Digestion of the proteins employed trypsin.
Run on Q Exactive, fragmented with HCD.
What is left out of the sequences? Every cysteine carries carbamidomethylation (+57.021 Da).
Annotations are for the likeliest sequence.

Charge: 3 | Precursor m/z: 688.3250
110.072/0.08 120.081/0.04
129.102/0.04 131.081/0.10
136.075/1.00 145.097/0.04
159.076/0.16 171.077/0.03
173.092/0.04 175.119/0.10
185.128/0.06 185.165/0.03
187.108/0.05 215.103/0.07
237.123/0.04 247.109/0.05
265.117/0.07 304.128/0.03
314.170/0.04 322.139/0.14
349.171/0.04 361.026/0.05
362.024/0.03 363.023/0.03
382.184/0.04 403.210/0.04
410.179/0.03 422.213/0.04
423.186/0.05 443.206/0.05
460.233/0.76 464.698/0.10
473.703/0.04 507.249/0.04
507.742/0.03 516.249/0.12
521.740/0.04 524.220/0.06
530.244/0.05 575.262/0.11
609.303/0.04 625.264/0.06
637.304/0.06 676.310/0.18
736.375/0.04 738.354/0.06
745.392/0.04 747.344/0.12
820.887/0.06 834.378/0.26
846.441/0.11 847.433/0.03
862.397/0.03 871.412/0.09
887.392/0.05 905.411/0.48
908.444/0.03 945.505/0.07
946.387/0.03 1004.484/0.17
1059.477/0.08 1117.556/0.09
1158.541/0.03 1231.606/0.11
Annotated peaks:
175.119	y1
403.210	y3
460.233	y4
575.262	y5
676.310	y6
747.344	y7
834.378	y8
905.411	y9
1004.484	y10
1117.556	y11
1231.606	y12
820.887	y17++
871.412	y18++
159.076	b2
322.139	b3
423.186	b4
946.387	b10
473.703	b10++
1059.477	b11
530.244	b11++
1158.541	b12
443.206	y4-NH3
887.392	y9-H2O
304.128	b3-H2O
464.698	b10-H2O++
131.081	a2
145.097	AT-CO internal
173.092	AT internal
237.123	YT-CO internal
247.109	YT-H2O internal
265.117	YT internal
422.213	GHNL internal
110.072	immonium H
136.075	immonium Y
Rank 1: TGYTSGAGHNLVASATDGPMR
Conf.: high, 99%
Elemental formula: C85H135N27O31S
Calculated mass: 2061.9538 Da
Precursor mass error: -0.3 ppm
Backbone bonds with an ion: 14 of 20
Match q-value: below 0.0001
Neutral mass: 2061.953 Da
Stretches of unproven order: T1-G2, S5-H9, P19-M20